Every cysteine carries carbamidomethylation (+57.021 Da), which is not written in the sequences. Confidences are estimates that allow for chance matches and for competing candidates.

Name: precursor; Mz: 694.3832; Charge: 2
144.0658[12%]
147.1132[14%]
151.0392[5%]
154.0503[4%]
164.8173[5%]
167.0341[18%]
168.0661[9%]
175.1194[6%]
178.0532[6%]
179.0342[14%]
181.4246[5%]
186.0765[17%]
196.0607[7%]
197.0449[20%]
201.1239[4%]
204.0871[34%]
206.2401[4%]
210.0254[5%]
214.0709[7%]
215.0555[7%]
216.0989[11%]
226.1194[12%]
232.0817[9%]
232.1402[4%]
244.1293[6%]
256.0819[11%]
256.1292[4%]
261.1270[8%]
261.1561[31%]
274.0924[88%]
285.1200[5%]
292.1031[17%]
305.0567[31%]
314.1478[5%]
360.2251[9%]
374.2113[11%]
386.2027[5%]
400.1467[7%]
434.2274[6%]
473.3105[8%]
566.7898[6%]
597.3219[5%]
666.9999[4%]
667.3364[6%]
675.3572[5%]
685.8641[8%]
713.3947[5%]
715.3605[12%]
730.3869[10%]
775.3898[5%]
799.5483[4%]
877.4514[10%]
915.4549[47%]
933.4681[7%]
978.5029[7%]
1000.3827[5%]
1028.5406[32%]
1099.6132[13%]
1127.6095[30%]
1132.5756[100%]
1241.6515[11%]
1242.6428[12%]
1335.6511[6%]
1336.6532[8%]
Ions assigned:
y1: 147.1132
y2: 261.1561
y3: 360.2251
y4: 473.3105
b6: 713.3947
b8: 915.4549
b9: 1028.5406
b10: 1127.6095
b11: 1241.6515
y2-17: 244.1293
a10: 1099.6132
prec-17^2: 685.8641
Leading candidate: RVLNTESDLVNK 99%
Chemical formula: C58H102N18O21
Calculated monoisotopic mass: 1386.7467 Da
Mass error: +3.7 ppm
Matched intensity: 25%
Bond coverage: 5 of 11
Protein match: Sulfhydryl oxidase 1 (Qsox1, Q8BND5)
Position in protein: 220-231
Precursor neutral mass: 1386.752 Da
Order not shown by the fragments: R1-E6, S7-D8

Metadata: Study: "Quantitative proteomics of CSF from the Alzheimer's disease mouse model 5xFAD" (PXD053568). Source species: Mus musculus. Sample details: material: cerebrospinal fluid. The digest was prepared with trypsin. The fragmentation method was HCD, and the measurements were made on Q Exactive HF.